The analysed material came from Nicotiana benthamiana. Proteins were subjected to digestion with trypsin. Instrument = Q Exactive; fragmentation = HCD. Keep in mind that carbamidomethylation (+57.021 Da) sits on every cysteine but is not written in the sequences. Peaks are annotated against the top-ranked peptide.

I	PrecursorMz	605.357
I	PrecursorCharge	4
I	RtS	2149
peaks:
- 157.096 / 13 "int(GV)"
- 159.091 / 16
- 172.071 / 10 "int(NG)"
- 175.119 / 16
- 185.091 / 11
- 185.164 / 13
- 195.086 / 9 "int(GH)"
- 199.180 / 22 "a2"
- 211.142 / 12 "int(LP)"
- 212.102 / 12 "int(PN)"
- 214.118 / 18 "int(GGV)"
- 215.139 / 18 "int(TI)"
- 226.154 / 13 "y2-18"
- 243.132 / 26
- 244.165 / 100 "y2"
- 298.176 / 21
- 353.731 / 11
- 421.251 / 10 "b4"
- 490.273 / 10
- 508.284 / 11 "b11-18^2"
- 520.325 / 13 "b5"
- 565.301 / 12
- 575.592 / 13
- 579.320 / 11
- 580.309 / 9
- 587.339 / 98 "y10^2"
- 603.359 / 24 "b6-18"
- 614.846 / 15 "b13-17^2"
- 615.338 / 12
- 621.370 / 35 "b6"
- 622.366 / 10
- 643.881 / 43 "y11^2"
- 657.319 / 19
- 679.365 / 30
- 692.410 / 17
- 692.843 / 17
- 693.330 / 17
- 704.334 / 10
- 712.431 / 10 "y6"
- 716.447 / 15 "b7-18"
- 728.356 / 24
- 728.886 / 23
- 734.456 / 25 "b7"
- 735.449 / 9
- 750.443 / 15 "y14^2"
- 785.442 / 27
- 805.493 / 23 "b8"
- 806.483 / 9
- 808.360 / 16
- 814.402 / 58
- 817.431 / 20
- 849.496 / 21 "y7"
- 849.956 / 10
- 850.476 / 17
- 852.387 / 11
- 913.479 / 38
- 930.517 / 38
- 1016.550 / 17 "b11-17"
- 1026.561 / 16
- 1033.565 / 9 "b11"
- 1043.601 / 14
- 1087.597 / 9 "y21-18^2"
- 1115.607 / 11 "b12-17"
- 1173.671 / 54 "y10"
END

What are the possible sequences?
LLGHVTIANGGVLPNIHQNLLPK, probability 0.99

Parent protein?
Histone H2A (LOC104246844, A0A1U7YAA0, Nicotiana sylvestris), residues 104 to 126; the same sequence is also encoded elsewhere (other genes: 1).

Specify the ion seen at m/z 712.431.
Ion: y6. m/z: 712.431. Corresponds to the last 6 residues (QNLLPK), charge 1+.

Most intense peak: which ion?
Peak at m/z 244.165, assigned y2: the last 2 residues (PK), charge 1+.

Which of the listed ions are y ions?
y2, y6, y7, y10, y11 and y14.